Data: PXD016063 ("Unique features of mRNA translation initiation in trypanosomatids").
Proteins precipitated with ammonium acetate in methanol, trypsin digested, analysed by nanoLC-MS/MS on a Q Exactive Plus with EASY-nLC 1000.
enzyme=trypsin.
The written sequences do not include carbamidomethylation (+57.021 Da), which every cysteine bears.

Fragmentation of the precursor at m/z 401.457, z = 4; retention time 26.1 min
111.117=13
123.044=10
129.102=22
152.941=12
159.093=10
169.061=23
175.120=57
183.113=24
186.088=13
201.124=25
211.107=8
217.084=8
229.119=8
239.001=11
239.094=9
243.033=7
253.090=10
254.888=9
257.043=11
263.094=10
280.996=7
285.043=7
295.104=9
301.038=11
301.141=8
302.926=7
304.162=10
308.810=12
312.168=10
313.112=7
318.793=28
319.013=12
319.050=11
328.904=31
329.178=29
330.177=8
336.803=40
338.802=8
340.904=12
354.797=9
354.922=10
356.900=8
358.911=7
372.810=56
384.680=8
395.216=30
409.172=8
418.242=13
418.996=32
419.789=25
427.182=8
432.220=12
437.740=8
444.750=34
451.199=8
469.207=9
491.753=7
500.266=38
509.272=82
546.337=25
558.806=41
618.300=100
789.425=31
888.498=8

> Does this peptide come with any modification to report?
No, none.

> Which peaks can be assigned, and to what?
175.120  y1 +R
418.242  y3 +KD
546.337  y4 +K
789.425  y6 +NE
395.216  y6++
888.498  y7 +V
444.750  y7++
509.272  y8++ +E
558.806  y9++ +V
500.266  y8-H2O++
469.207  b6-H2O
129.102  a2

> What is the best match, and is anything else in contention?
VGGGSEVEVNEKKDR
Reliability: high
Also possible: none close

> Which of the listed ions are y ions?
y1, y3, y4, y6, y7, y8 and y9.